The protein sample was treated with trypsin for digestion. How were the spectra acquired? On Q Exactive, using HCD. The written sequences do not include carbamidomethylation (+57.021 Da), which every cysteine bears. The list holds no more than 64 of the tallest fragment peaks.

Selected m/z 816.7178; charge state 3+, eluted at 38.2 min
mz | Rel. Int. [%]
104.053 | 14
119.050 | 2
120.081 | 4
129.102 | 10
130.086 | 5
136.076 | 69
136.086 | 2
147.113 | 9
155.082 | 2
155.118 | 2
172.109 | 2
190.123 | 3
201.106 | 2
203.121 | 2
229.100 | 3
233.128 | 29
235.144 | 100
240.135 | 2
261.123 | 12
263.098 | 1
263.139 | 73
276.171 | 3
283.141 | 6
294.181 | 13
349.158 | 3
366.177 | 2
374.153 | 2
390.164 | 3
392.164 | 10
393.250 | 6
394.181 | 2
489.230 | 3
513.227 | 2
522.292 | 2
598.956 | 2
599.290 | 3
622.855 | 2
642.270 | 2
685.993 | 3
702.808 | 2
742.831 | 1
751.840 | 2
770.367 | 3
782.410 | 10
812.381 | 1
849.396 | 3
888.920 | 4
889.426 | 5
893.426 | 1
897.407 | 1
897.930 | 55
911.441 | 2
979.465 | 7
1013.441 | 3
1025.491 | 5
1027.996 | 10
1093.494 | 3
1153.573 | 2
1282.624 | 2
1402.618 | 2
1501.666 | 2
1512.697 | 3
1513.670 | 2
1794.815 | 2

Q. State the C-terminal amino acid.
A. Lysine, written K.

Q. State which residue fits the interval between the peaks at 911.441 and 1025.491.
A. It works out to 114.050, which fits asparagine (N) (residue mass 114.043).

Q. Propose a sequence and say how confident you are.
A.
1. YVMPYPGQTEEKNEPYEVFK (99%)

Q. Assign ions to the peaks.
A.
104.053	Imm-M
120.081	Imm-F
129.102	y1-H2O+
130.086	y1-NH3+
136.076	Imm-Y
147.113	y1+
155.082	internal PG
201.106	internal MP-CO
229.100	internal MP
233.128	internal PY-CO
235.144	a2+
261.123	internal PY
263.139	b2+
276.171	y2-H2O+
283.141	internal PGQ
294.181	y2+
390.164	internal EPY
392.164	internal MPY
393.250	y3+
394.181	b3+
489.230	internal PYEV
513.227	internal PGQTE
522.292	y4+
642.270	internal PGQTEE
782.410	y6+
812.381	y13-NH3++
849.396	y14++
888.920	y15-H2O++
889.426	y15-NH3++
893.426	y7-H2O+
897.930	y15++
911.441	y7+
979.465	y16++
1025.491	y8+
1027.996	y17++
1093.494	y18++
1153.573	y9+
1282.624	y10+
1512.697	y12+

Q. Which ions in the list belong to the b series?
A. b2 and b3.

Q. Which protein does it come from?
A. Alpha-2-macroglobulin (LOC106580921, A0A1S3NRT6), residues 664 to 683.